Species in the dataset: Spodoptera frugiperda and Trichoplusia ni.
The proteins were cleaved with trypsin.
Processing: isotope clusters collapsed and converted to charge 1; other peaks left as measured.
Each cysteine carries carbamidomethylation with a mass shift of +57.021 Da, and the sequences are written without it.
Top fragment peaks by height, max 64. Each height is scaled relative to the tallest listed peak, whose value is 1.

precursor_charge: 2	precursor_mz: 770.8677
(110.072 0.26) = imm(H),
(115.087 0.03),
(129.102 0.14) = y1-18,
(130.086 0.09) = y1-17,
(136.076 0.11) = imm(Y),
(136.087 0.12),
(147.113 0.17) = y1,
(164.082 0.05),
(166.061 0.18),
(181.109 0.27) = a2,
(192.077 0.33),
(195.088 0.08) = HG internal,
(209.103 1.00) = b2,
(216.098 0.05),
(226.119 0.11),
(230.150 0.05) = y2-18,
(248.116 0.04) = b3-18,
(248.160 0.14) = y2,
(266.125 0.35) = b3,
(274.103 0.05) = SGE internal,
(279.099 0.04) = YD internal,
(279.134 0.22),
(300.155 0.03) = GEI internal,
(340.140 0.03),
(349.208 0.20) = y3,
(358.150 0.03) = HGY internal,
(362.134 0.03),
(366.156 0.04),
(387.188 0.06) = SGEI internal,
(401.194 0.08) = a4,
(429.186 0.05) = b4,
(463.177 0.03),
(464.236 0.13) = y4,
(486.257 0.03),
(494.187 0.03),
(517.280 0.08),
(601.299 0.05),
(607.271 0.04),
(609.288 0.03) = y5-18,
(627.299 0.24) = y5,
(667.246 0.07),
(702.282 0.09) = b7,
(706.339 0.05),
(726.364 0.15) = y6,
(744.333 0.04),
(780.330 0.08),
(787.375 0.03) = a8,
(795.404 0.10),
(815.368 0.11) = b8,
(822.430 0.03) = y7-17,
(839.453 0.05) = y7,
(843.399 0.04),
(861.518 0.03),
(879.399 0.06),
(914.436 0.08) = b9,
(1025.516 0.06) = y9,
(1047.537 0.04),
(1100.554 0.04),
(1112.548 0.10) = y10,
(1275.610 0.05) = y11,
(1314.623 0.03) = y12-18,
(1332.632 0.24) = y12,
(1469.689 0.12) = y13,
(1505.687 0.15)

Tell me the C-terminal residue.
It is lysine (K).

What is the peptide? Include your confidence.
AHGYSGEIVYDTTK [firm, 99%]

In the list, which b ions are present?
b2, b3, b4, b7, b8 and b9.